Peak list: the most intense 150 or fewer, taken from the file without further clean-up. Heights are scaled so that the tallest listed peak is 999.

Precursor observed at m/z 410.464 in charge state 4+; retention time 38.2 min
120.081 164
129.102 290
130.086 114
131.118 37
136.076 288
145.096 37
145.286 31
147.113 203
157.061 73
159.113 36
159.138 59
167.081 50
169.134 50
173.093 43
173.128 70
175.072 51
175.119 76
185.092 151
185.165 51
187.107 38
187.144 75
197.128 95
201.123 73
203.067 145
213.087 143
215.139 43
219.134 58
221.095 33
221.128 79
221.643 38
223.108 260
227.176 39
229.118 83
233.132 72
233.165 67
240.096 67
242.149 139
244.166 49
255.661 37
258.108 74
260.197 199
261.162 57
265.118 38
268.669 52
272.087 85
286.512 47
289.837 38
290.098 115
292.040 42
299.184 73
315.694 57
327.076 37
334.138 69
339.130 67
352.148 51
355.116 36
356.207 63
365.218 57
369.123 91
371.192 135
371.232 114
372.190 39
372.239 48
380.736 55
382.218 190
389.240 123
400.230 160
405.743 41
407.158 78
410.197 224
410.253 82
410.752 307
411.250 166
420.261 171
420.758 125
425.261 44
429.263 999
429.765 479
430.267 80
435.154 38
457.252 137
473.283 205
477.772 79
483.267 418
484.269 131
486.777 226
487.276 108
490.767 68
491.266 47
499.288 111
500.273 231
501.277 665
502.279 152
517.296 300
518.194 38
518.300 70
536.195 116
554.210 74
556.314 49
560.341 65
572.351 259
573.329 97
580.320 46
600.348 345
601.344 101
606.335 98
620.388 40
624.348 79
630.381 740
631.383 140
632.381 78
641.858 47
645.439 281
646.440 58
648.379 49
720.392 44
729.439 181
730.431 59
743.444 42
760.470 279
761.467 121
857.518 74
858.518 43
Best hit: SDSYTLDPDTLRKK (firm, 99%)
Modified residues: none | Molecular formula: C70H115N19O26 | Matched intensity: 32% | Backbone bonds with an ion: 8 of 13 | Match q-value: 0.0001 | Protein match: E3 ubiquitin-protein ligase MYCBP2 (Mycbp2, Q7TPH6) | Position in protein: 2943-2956 | Organism: Mus musculus
Marked peaks:
147.113	y1
645.439	y5
760.470	y6
380.736	y6^2
857.518	y7
429.263	y7^2
286.512	y7^3
486.777	y8^2
203.067	b2
290.098	b3
554.210	b5
129.102	y1-H2O
130.086	y1-NH3
743.444	y6-NH3
420.261	y7-H2O^2
477.772	y8-H2O^2
272.087	b3-H2O
435.154	b4-H2O
536.195	b5-H2O
175.072	a2
334.138	internal SYT-H2O
352.148	internal SYT
136.076	Y immonium
429.765	y7^2 M+1
430.267	y7^2 M+2
487.276	y8^2 M+1
646.440	y5 M+1
761.467	y6 M+1
858.518	y7 M+1
Looks chimeric with: RAATTVLQELK, charge 3, m/z 410.58; its peaks: y2 260.197, b3 299.184, y3 389.240, b4 400.230, b5 501.277, y4 517.296, b6 600.348, y5 630.381

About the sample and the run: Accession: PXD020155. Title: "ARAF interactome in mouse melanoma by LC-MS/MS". Sample: Mus musculus. enzyme=trypsin. Spectra from Q Exactive HF-X, fragmentation method HCD.